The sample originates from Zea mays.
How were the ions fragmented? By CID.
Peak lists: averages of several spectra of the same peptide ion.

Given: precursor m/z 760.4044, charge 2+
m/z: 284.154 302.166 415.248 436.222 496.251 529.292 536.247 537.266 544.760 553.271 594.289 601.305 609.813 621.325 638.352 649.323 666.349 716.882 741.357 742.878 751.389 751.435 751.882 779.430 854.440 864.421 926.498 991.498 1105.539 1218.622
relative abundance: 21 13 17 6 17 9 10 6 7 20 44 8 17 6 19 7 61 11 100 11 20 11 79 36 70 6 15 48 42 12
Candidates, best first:
1. STLLNHLFGTNFR (0.99)
Modifications: none | Elemental formula: C69H106N20O19 | Calculated mass: 1518.7943 Da | Share of listed intensity explained: 96% | Backbone bonds with an ion: 9 of 12 | Stretches of unproven order: T2-L3, N11-R13
Fragment assignments:
y3: 436.22
y4: 537.27
y5: 594.29
y6: 741.36
y7: 854.44
y8: 991.50
y8 2+: 496.25
y9: 1105.54
y9 2+: 553.27
y10: 1218.62
y10 2+: 609.81
y12 2+: 716.88
b3: 302.17
b4: 415.25
b5: 529.29
b6: 666.35
b7: 779.43
b8: 926.50
y9-NH3 2+: 544.76
y10-NH3 2+: 601.31
b3-H2O: 284.15
b6-NH3: 649.32
a6: 638.35
a7: 751.44
precursor-H2O 2+: 751.39
precursor-NH3 2+: 751.88